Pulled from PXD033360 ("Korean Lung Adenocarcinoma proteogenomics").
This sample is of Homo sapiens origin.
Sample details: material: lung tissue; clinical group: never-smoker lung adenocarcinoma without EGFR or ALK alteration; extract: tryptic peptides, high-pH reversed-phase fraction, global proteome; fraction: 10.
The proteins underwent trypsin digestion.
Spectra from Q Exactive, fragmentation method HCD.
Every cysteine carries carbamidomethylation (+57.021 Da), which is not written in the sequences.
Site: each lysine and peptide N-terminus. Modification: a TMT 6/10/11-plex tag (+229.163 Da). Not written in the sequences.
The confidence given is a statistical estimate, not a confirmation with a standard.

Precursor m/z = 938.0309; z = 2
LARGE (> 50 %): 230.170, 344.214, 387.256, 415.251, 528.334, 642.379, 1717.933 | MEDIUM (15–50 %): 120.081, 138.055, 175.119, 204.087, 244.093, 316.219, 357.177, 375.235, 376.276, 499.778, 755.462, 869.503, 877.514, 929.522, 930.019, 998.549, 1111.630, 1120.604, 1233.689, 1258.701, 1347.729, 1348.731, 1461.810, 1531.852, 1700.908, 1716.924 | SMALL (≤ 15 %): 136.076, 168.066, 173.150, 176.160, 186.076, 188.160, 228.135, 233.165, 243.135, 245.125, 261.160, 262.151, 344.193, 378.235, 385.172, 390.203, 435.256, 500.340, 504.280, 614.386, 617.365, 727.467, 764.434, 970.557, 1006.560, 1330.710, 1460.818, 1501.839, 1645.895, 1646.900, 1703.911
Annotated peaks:
y(1) +R	175.119
y(2) +S	262.151
y(3) +I	375.235
y(4) +E	504.280
y(5) +I	617.365
y(6) +F	764.434
y(7) +L	877.514
y(8) +E	1006.560
y(9) +N	1120.604
y(10) +I	1233.689
y(11) +N	1347.729
y(12) +I	1460.818
y(13) +A	1531.852
b(1) +N	344.214
b(2) +A	415.251
b(3) +I	528.334
b(4) +N	642.379
b(5) +I	755.462
b(6) +N	869.503
b(7) +E	998.549
b(8) +L	1111.630
b(9) +F	1258.701
y(2)-17	245.125
y(11)-17	1330.710
a(1)	316.219
a(2)	387.256
a(3)	500.340
a(4)	614.386
a(5)	727.467
a(7)	970.557
precursor-17^2	929.522
internal IN	228.135
internal LF-28	233.165
internal EL	243.135
internal NE	244.093
internal LF	261.160
internal INE	357.177
internal ELF	390.203
immonium F	120.081
intact tag	230.170
precursor-17^2+i	930.019
y(11)+i	1348.731
y(12)+i	1461.810
Interpretation: NAININELFIEISR
Assignment confidence: secure, 99%
Modified residues: only the fixed ones
Chemical formula: C81[13C]4H140N21[15N]O25
Monoisotopic mass: 1874.0465 Da
Bonds covered: 13 of 13
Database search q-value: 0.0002
Neutral mass: 1874.047 Da